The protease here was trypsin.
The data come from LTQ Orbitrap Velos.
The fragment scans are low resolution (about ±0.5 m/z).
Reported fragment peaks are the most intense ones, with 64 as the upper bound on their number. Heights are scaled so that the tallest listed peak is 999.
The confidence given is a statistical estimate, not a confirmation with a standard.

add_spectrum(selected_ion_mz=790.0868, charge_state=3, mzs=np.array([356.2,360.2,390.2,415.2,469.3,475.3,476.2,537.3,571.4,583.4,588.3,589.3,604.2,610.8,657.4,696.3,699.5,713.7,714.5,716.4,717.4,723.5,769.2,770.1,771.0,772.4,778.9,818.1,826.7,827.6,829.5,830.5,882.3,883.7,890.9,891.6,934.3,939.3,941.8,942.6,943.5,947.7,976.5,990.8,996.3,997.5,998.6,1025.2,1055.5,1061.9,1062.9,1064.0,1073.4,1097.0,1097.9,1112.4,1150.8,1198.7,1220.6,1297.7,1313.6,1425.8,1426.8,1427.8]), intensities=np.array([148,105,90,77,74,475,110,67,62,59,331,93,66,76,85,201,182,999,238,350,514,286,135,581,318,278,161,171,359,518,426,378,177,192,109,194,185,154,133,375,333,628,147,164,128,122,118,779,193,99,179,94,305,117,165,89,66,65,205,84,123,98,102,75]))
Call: NQILNLTTDNANILLQIDNAR selected as M+1 (90%) or IEKLESEIQRLSEAHESLTR (5%)
The fragments do not clearly separate these candidates.
Formula: C100H171N31O35; Intensity explained: 45%; Observed mass: 2367.239 Da (M+1 peak); Residues whose order the peaks leave open: N1-Q2, T7-A11
Peaks accounted for for the leading candidate: 360.2 [y3]; 475.3 [y4]; 588.3 [y5]; 716.4 [y6]; 829.5 [y7]; 415.2 [y7(2+)]; 942.6 [y8]; 1055.5 [y9]; 1062.9 [y19(2+)]; 356.2 [b3]; 469.3 [b4]; 583.4 [b5]; 696.3 [b6]; 1198.7 [b11]; 1425.8 [b13]; 713.7 [b13(2+)]; 770.1 [b14(2+)]; 826.7 [b15(2+)]; 890.9 [b16(2+)]; 1061.9 [b19(2+)]; 1097.0 [b20(2+)]; 571.4 [y5-NH3]; 827.6 [y15-H2O(2+)]; 476.2 [y4+i]; 589.3 [y5+i]; 1426.8 [b13+i]